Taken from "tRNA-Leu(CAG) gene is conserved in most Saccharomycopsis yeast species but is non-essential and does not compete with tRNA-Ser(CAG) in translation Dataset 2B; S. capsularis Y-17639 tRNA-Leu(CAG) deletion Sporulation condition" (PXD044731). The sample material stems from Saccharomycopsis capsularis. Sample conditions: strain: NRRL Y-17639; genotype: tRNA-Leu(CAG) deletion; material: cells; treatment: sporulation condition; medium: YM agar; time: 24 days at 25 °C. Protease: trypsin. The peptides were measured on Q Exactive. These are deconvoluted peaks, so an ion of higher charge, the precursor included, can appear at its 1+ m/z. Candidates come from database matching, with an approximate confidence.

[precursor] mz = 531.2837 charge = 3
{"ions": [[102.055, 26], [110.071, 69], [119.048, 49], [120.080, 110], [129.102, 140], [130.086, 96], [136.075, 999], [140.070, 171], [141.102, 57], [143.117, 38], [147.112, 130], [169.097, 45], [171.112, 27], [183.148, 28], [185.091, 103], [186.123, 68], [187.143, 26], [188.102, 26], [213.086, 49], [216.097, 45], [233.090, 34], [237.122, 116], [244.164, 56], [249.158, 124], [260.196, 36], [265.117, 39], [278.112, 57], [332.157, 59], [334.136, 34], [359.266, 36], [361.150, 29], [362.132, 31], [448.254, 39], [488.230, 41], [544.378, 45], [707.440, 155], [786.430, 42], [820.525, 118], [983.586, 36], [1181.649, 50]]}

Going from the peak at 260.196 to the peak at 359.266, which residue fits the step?
A difference of 99.070 is observed; it matches valine (V), residue mass 99.068.

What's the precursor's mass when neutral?
It is 1590.829 Da, since (m/z − 1.00728) × 3 gives that value.

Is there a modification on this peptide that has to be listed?
Yes, report carbamidomethylation on K9.

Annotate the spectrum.
  147.112 y1
  260.196 y2
  359.266 y3
  544.378 y4
  707.440 y5
  820.525 y6
  983.586 y7
  129.102 y1-H2O
  130.086 y1-NH3
  1181.649 y9-NH3
  213.086 b2-H2O
  102.055 a1
  188.102 int NT-CO
  216.097 int NT
  237.122 int TY-CO
  265.117 int TY
  278.112 int YN
  448.254 int YK(cam)V
  136.075 imm Y

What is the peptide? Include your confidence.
{"ETYNTYIYK(cam)VLK": 0.90}

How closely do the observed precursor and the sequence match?
The expected m/z is 531.2837, making the error -0.1 ppm.